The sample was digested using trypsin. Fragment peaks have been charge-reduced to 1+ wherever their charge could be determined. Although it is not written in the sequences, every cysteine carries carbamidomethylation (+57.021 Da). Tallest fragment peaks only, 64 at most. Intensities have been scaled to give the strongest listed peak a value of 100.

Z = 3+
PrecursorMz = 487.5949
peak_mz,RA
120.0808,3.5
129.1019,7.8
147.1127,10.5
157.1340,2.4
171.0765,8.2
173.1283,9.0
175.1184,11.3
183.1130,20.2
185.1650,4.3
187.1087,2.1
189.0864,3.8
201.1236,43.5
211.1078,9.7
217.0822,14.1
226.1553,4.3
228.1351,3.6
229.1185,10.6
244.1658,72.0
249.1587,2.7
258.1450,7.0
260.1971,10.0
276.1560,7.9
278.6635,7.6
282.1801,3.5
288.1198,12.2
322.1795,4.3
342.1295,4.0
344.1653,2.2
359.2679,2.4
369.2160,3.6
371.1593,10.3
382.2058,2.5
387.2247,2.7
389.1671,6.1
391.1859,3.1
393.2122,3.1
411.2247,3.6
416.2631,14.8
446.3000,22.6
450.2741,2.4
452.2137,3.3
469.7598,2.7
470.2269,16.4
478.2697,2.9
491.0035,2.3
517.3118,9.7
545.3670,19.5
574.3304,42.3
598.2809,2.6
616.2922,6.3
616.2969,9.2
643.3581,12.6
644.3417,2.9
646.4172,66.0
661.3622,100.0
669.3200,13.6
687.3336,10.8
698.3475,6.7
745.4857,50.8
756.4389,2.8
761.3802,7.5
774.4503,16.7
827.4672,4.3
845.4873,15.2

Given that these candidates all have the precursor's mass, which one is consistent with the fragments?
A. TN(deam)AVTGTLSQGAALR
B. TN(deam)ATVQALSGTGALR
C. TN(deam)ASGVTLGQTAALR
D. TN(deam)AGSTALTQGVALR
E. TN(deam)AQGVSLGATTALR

The answer is TN(deam)ATVQALSGTGALR, option B. Matched b and y ion counts: 3 for A, 12 for B, 3 for C, 3 for D and 3 for E.

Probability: 0.98
Fragment matches:
int. TV-CO: 173.1283
y1: 175.1184
int. TV-H2O: 183.1130
a2: 189.0864
int. TV: 201.1236
b2: 217.0822
int. VQ: 228.1351
int. LSG: 258.1450
y6-H2O^2: 278.6635
b3: 288.1198
y7-H2O^2: 322.1795
b4-H2O: 371.1593
b4: 389.1671
y4: 416.2631
b5-H2O: 470.2269
y10-H2O^2: 478.2697
y5: 517.3118
y6: 574.3304
b6-H2O: 598.2809
b6: 616.2922
y7-H2O: 643.3581
y7-NH3: 644.3417
y7: 661.3622
b7-H2O: 669.3200
b7: 687.3336
y8-H2O: 756.4389
y8: 774.4503
y9-H2O: 827.4672
y9: 845.4873